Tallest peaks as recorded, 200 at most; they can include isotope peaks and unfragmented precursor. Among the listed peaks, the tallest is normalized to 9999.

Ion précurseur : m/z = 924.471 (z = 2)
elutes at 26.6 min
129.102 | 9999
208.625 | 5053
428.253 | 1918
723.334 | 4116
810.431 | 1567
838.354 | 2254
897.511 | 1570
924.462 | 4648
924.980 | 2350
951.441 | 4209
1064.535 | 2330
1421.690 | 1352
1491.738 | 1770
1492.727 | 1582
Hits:
1) DLKAENLLLDADM[+31.9898]NIK | 35%
Neutral mass: 1846.927 Da
Matched peaks: 723.334 = y6, 838.354 = y7, 951.441 = y8, 1064.535 = y9, 1491.738 = y13, 810.431 = y14(2+), 428.253 = b4, 897.511 = b8, 129.102 = y1-H2O

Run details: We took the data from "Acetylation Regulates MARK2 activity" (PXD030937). The sample comes from Homo sapiens. Conditions of this sample: strain: 293A; material: immunopurified MARK2 gel band from transfected cells; genotype: MARK2-K82R (kinase inactive) overexpression. Enzyme used for proteolysis: trypsin. Instrument: Q Exactive HF (fragmentation by HCD).